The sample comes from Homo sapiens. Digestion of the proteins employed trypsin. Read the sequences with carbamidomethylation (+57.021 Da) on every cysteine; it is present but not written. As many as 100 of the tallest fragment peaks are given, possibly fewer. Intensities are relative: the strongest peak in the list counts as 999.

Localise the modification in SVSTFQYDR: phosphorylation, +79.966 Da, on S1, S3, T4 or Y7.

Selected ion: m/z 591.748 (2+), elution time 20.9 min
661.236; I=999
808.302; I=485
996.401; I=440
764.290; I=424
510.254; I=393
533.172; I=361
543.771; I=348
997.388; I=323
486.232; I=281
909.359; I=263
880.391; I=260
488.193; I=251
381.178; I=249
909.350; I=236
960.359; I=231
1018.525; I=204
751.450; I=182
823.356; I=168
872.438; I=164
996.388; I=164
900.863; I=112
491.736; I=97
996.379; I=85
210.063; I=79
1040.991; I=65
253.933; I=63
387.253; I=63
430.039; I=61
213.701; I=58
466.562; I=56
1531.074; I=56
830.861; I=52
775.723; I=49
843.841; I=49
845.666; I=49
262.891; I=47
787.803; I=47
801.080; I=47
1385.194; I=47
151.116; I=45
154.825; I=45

The modification is located at Y7, i.e. SVSTFQY[+79.9663]DR. The assignment to Y7 agrees with y3 at 533.172, y4 at 661.236 and y5 at 808.302, while the assignment to T4 does not. The ion evidence from y3 at 533.172, y4 at 661.236 and y5 at 808.302 matches a modified Y7 and not a modification on S3. Ion(s) y3 at 533.172, y4 at 661.236 and y5 at 808.302: match for Y7, no match for S1.

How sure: secure
Peak labels: 533.172 (y3); 661.236 (y4); 808.302 (y5); 909.350 (y6); 996.379 (y7)